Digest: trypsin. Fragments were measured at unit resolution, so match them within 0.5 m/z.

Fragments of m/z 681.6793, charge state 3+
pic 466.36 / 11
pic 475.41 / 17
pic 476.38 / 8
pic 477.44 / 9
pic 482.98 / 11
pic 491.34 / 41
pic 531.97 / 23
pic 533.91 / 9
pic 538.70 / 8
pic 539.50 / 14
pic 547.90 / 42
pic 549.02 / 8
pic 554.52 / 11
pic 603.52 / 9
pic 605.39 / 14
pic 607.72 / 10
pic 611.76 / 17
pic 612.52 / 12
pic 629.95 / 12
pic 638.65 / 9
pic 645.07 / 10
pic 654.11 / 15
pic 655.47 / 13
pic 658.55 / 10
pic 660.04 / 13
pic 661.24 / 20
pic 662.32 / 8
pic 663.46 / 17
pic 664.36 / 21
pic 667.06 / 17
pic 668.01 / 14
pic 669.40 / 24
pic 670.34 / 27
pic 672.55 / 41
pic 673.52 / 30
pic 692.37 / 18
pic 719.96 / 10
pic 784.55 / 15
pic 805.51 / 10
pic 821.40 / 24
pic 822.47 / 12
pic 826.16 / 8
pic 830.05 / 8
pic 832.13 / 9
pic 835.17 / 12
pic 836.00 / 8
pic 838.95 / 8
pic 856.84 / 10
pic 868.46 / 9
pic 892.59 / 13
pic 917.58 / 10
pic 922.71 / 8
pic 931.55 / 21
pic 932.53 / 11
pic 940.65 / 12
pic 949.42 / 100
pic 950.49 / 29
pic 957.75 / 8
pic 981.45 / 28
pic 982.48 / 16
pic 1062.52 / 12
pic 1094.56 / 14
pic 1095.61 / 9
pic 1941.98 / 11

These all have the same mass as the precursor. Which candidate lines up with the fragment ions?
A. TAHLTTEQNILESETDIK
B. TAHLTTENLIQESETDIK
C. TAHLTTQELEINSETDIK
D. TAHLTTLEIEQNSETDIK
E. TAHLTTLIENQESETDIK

TAHLTTENLIQESETDIK (B). Counting the matched b and y ions gives 12 for A, 20 for B, 9 for C, 10 for D and 15 for E.

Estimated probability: 0.99
Assigned peaks: 475.41 y8^2, 491.34 b9^2, 531.97 y9^2, 547.90 b10^2, 605.39 y5, 611.76 b11^2, 692.37 y6, 719.96 b13^2, 784.55 b14^2, 821.40 y7, 822.47 y7+i, 826.16 b15-H2O^2, 835.17 b15^2, 868.46 b8, 892.59 b16^2, 931.55 y8-H2O, 932.53 y8-H2O+i, 949.42 y8, 950.49 y8+i, 981.45 b9, 982.48 b9+i, 1062.52 y9, 1094.56 b10, 1095.61 b10+i, 1941.98 y17